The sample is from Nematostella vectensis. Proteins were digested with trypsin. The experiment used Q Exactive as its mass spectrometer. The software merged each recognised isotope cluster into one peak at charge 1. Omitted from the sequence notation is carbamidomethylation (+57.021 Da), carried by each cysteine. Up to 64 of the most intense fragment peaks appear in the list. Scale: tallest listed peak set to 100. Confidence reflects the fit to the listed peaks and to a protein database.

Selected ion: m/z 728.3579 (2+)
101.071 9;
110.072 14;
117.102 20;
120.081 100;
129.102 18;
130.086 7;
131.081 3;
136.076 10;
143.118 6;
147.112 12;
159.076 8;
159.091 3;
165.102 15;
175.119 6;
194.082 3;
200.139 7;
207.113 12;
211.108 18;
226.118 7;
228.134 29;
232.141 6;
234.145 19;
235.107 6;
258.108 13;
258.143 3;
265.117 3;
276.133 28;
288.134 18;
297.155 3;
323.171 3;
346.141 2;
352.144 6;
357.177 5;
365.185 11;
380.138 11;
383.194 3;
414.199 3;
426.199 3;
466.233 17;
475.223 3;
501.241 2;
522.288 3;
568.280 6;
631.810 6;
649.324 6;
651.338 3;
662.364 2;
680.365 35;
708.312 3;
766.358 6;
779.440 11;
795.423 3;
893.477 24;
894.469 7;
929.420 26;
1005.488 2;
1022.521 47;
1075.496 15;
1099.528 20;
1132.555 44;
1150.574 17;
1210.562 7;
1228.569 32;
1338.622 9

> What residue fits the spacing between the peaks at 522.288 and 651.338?
The spacing comes out at 129.050. That corresponds to glutamate (E), residue mass 129.043.

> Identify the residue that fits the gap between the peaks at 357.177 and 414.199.
A gap of 57.022 fits glycine (G), residue mass 57.021.

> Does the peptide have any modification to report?
Nope.

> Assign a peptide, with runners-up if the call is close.
1. VQEGIYDEFVEK, probable

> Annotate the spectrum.
101.071  Q immonium
120.081  F immonium
129.102  y1-H2O
130.086  y1-NH3
136.076  Y immonium
147.112  y1
200.139  a2
211.108  b2-NH3
228.134  b2
258.143  y2-H2O
357.177  b3
414.199  b4
522.288  y4
651.338  y5
766.358  y6
929.420  y7
1099.528  y9
1210.562  y10-H2O
1228.569  y10
1338.622  y11-H2O

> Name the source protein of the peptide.
Aldehyde dehydrogenase domain-containing protein (NEMVEDRAFT_v1g179476, A7RLS5), residues 333 to 344.

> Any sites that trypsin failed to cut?
There are none.